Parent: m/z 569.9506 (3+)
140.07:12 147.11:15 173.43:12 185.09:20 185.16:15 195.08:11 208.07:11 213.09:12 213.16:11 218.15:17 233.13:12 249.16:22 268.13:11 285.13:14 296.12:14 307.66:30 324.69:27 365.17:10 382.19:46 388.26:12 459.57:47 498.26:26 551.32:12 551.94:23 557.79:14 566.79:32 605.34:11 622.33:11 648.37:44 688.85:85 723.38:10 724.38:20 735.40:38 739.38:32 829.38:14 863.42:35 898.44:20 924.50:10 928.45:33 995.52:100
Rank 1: ETTPFHPYSPYAVAK (0.99)
Modifications: none; Elemental formula: C81H114N18O23; Mass error: -0.3 ppm; Backbone bonds with an ion: 10 of 14; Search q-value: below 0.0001; Protein: GDP-mannose 4,6-dehydratase (gmd, C0CVQ5); Protein positions: 141-155; Species: [Clostridium] asparagiforme; Observed mass: 1706.830 Da; Stretches of unproven order: E1-T2, P4-F5, P7-Y8, A12-V13
Fragment matches: 147.11 (y1); 185.09 (int SP); 213.09 (b2-H2O); 218.15 (y2); 285.13 (int FH); 324.69 (y6 2+); 382.19 (int PFH); 388.26 (y4); 459.57 (y12 3+); 498.26 (y9 2+); 551.32 (y5); 557.79 (y10-H2O 2+); 566.79 (y10 2+); 648.37 (y6); 688.85 (y12 2+); 735.40 (y7); 739.38 (y13 2+); 995.52 (y9)

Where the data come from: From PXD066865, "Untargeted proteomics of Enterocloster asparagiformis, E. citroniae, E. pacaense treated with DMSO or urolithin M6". The sample: material: cell lysate; treatment: vehicle (DMSO); time: 4 h. The protein sample was treated with trypsin for digestion. What were the spectra measured on? Orbitrap Fusion.